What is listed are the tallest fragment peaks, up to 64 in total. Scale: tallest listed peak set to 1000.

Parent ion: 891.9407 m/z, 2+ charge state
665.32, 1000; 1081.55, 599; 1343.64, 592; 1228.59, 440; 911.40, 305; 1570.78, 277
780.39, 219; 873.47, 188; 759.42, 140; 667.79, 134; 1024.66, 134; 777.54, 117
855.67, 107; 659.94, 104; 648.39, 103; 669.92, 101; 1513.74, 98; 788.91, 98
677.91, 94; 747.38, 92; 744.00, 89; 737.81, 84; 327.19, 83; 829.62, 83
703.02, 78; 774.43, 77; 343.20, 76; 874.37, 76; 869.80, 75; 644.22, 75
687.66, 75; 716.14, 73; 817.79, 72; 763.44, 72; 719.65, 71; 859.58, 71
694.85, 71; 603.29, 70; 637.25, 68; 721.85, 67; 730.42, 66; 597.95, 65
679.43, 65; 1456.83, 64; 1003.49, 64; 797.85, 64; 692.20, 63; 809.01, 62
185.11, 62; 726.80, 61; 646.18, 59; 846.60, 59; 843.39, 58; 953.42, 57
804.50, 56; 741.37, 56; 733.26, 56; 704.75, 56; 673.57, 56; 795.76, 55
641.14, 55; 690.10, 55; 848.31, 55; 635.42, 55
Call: VLGGIDFGLMDPETYR (confidence 99%)
Monoisotopic mass: 1781.8658 Da | Bonds covered: 10 of 15 | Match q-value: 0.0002
Assigned peaks: a2 185.11; b4 327.19; y5-17 648.39; y5 665.32; b8-18 741.37; b8 759.42; y6-17 763.44; y6 780.39; y7 911.40; b10 1003.49; y8 1024.66; y9 1081.55; y10 1228.59; y11 1343.64; y12 1456.83; y13 1513.74; y14 1570.78

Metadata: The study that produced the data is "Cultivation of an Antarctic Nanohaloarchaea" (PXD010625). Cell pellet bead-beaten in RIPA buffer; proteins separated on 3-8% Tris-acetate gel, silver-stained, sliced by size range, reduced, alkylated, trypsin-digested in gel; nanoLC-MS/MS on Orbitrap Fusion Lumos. Experimental condition: run type: fraction series; organism: Candidatus Nanohaloarchaeum antarcticus with Halorubrum lacusprofundi (enrichment co-culture); material: cells (whole cell protein extract); extract: SDS-PAGE gel slice, in-gel trypsin digest; fraction: gel slice 95-175 kDa. The digesting enzyme was trypsin. Spectrometer: Orbitrap Fusion Lumos. Fragment tolerance: 0.5 m/z.